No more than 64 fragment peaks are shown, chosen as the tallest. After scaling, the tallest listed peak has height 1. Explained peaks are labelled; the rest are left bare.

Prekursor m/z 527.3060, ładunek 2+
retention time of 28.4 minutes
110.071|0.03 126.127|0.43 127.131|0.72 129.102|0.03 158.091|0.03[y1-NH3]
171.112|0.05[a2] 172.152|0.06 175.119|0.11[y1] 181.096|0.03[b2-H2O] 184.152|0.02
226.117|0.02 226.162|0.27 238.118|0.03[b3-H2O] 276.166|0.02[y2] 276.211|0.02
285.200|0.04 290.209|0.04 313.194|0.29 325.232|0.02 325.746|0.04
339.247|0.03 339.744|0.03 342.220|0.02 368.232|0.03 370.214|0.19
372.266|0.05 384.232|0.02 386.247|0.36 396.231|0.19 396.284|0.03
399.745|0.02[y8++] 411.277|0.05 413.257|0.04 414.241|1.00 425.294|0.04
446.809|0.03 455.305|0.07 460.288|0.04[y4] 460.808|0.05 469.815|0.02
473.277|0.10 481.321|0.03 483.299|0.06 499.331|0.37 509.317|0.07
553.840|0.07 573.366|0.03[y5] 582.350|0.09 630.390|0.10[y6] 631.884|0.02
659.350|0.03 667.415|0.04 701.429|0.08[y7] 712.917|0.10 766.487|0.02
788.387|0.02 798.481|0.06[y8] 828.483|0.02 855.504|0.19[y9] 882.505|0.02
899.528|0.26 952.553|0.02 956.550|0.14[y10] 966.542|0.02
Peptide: PTGPAGLALTR - good
PTMs: none
Formula: C46H80N14O14
Calculated mass: 1052.5978 Da
Precursor error: -0.4 ppm
Backbone bonds with an ion: 9 of 10
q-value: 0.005
Neutral mass: 1052.597 Da
Termini: one end was not made by the enzyme
Order not fixed by the main ion series: A8-L9

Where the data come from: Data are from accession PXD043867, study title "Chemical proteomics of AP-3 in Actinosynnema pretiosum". Sample organism: Actinosynnema pretiosum. Mycelial lysate incubated with probe, UV 365 nm crosslinking, click to biotin-azide, streptavidin enrichment, on-bead trypsin digestion, TMT 126 (dead-YNE) / 127 (QG-YNE) labelling; nanoLC PepMap C18, Orbitrap Fusion Lumos. Sample conditions: strain: ATCC 31280; material: mycelium cell lysate; genotype: wild type; extract: photoaffinity probe pull-down, streptavidin enrichment; tmt mix: dead-YNE control probe (126) and QG-YNE AP-3 probe (127). Protease used: trypsin. Peptides were fragmented with HCD and the spectra were recorded on Orbitrap Fusion Lumos.